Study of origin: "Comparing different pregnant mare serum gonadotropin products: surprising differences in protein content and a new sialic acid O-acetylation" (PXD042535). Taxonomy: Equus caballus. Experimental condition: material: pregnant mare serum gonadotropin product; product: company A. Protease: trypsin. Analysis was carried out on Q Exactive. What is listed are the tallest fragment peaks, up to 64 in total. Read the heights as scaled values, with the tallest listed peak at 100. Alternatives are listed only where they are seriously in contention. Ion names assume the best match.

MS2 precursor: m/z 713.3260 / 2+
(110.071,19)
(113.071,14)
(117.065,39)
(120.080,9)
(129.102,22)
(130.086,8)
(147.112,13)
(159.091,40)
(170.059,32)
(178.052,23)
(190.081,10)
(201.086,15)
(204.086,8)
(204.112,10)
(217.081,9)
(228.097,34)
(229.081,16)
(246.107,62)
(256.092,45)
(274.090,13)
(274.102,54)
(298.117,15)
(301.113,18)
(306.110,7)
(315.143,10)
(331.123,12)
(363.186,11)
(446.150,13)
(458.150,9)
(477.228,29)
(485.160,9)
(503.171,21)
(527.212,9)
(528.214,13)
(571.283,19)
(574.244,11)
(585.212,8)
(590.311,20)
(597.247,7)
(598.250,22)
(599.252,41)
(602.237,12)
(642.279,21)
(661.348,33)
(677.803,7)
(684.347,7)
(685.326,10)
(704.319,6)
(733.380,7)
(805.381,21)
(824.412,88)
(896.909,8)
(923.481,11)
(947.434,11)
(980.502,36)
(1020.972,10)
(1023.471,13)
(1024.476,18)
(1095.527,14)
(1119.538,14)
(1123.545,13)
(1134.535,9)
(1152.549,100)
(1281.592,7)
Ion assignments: y1 at 147.112; y3 at 363.186; y4 at 477.228; y5 at 590.311; y6 at 661.348; y7 at 824.412; y8 at 923.481; y9 at 980.502; y10 at 1095.527; y11 at 1152.549; y12 at 1281.592; b2 at 274.102; b3 at 331.123; b4 at 446.150; b5 at 503.171; b6 at 602.237; y1-H2O at 129.102; y1-NH3 at 130.086; y11-H2O at 1134.535; b2-H2O at 256.092; b5-H2O at 485.160; a1 at 117.065; a2 at 246.107; a6 at 574.244; prec-H2O^2 at 704.319; internal SE at 217.081
Rank 1: [Carbamidomethyl]-SEGDGVYALNSEK
Confidence in the match: uncertain
Lower-ranked matches: SE[Carbamidomethyl]GDGVYALNSEK - outside chance
The site of the modification is ambiguous.
Measured neutral mass: 1424.637 Da